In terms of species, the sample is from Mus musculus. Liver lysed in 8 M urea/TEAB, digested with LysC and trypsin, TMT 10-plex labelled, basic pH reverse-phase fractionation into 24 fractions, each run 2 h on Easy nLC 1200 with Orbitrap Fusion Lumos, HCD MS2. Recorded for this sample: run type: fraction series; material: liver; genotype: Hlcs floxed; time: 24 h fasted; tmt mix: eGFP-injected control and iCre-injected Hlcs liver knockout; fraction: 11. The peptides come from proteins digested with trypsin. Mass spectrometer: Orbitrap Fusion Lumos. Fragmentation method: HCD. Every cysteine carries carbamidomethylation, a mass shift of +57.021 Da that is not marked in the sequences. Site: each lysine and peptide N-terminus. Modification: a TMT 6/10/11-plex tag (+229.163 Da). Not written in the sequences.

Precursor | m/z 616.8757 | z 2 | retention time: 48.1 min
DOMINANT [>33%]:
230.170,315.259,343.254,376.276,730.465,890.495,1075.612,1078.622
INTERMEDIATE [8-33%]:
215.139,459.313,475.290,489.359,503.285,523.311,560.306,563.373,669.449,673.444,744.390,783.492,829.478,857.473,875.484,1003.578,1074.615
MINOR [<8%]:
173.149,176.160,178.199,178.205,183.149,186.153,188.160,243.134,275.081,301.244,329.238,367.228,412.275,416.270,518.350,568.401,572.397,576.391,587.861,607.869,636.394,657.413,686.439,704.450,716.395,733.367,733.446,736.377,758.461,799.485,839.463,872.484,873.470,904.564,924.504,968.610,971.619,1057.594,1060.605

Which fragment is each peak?
y1 +K = 376.276; y2 +L = 489.359; y3 +S = 576.391; y4 +P = 673.444; y5 +G = 730.465; y6 +C = 890.495; b1 +I = 343.254; b2 +C = 503.285; b3 +G = 560.306; b5 +PS = 744.390; b6 +L = 857.473; y6-H2O = 872.484; y6-NH3 = 873.470; b6-H2O = 839.463; a1 = 315.259; a2 = 475.290; a5 = 716.395; a6 = 829.478; p-H2O++ = 607.869; whole tag = 230.170

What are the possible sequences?
ICGPSLK
Confidence: firm

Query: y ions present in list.
y1, y2, y3, y4, y5 and y6.

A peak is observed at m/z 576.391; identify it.
For m/z 576.391, the assignment is y3: the last 3 residues (SLK), charge 1+.

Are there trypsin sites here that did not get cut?
Zero missed sites.

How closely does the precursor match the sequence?
We calculate m/z 616.8755, so the error is +0.3 ppm.